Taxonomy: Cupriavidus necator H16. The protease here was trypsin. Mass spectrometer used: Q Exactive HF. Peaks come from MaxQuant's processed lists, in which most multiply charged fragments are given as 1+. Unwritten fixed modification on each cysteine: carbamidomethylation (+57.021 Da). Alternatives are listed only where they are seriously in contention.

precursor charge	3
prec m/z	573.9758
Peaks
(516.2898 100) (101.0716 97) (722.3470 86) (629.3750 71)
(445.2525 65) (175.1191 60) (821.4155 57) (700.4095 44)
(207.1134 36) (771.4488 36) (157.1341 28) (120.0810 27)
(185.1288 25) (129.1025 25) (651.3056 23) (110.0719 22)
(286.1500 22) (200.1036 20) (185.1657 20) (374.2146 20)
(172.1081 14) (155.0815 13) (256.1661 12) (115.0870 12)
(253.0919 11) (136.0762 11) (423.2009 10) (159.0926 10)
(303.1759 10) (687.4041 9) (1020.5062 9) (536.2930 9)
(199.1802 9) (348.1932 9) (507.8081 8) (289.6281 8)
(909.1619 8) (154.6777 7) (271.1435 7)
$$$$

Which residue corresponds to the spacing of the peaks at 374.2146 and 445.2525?
Gap: 71.0379 | Match: alanine (A) | Residue mass: 71.0371

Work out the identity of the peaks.
175.1191 -> y1; 303.1759 -> y2; 374.2146 -> y3; 445.2525 -> y4; 516.2898 -> y5; 629.3750 -> y6; 700.4095 -> y7; 771.4488 -> y8; 423.2009 -> b4; 651.3056 -> b6; 722.3470 -> b7; 821.4155 -> b8; 1020.5062 -> b10; 286.1500 -> y2-NH3; 157.1341 -> AL-CO internal; 172.1081 -> QA-CO internal; 185.1288 -> AL internal; 200.1036 -> QA internal; 253.0919 -> HD internal; 256.1661 -> AAL internal; 101.0716 -> immonium Q; 110.0719 -> immonium H

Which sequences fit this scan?
VAHDLDAVQAALAAAQR
How sure: 99%
Competing matches: none close

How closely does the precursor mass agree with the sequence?
m/z (calc) = 573.9761; error = -0.5 ppm.